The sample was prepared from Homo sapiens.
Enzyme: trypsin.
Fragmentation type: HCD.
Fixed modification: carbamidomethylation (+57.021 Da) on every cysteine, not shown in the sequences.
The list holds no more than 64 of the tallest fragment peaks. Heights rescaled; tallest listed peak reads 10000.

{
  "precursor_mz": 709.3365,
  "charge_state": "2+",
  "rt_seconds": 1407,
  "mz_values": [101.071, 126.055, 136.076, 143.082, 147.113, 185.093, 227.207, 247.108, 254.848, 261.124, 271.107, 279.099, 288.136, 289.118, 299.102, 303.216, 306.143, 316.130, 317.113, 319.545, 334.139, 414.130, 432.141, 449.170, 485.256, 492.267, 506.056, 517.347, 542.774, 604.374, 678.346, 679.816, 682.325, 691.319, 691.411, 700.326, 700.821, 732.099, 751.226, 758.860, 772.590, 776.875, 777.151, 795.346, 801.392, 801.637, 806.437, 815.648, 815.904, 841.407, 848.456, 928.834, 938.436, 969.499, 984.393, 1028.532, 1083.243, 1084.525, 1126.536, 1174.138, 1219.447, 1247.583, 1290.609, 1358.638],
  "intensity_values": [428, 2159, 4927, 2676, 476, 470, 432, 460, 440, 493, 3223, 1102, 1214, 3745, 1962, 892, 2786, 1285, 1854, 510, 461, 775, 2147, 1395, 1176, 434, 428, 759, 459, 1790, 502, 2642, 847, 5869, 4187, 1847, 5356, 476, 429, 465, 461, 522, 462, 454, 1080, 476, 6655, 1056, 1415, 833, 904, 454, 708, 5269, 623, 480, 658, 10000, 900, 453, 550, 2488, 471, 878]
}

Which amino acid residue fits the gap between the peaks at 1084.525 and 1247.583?
The separation is 163.058, consistent with tyrosine (Y) at residue mass 163.063.

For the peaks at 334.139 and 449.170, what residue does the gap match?
Subtraction gives 115.031, which matches the residue mass of aspartate (D) (115.027).

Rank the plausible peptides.
(+42.01)-QYDYDSSTIRK [99%]

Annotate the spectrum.
| m/z | ion |
|---|---|
| 1084.525 | y9 |
| 806.437 | y7 |
| 700.821 | precursor-NH3++ |
| 969.499 | y8 |
| 136.076 | immonium Y |
| 691.411 | y6 |
| 306.143 | a2 |
| 143.082 | a1 |
| 1247.583 | y10 |
| 432.141 | b3-NH3 |
| 317.113 | b2-NH3 |
| 700.326 | precursor-H2O++ |
| 604.374 | y5 |
| 449.170 | b3 |
| 316.130 | b2-H2O |
| 485.256 | y8++ |
| 279.099 | int(YD) |
| 303.216 | y2 |
| 517.347 | y4 |
| 147.113 | y1 |
| 334.139 | b2 |
| 542.774 | y9++ |
| 101.071 | immonium Q |

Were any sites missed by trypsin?
Cleavage did not occur after R10; the total is 1.